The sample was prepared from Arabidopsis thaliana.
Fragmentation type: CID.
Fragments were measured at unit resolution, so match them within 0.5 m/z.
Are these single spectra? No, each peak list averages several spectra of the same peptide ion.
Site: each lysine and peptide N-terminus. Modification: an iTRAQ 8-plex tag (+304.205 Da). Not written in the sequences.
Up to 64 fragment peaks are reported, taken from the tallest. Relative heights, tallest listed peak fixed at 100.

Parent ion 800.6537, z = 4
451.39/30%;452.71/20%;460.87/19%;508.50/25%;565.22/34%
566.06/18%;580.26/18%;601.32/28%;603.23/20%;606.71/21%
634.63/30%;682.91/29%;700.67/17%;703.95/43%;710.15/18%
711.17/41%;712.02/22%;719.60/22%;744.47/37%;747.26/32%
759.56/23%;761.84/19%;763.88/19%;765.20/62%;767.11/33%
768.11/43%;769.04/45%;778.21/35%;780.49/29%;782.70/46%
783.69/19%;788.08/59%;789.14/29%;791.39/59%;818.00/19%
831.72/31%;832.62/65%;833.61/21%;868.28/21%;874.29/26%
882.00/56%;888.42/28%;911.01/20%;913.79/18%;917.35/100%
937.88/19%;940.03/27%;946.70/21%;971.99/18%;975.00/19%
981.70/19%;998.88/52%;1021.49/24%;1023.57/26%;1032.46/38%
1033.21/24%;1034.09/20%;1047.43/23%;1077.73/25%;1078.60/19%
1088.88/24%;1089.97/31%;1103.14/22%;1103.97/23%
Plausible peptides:
1. SEIPEYLN(+0.98)GEVAGDYGYDPFGLGK (near certain, 99%)
Calculated mass: 3198.5859 Da; Intensity explained: 15%; Protein: Chlorophyll a-b binding protein CP26, chloroplastic (LHCB5, Q9XF89); Location: 79-102; Order not fixed by the main ion series: S1-Y6, A12-Y15, G16-L22
Peak annotations: 451.39 [y1], 508.50 [y2], 832.62 [y13 2+], 882.00 [y14 2+], 946.70 [y15 2+], 971.99 [b15 2+], 975.00 [y16 2+], 1023.57 [b6], 1032.46 [y17 2+]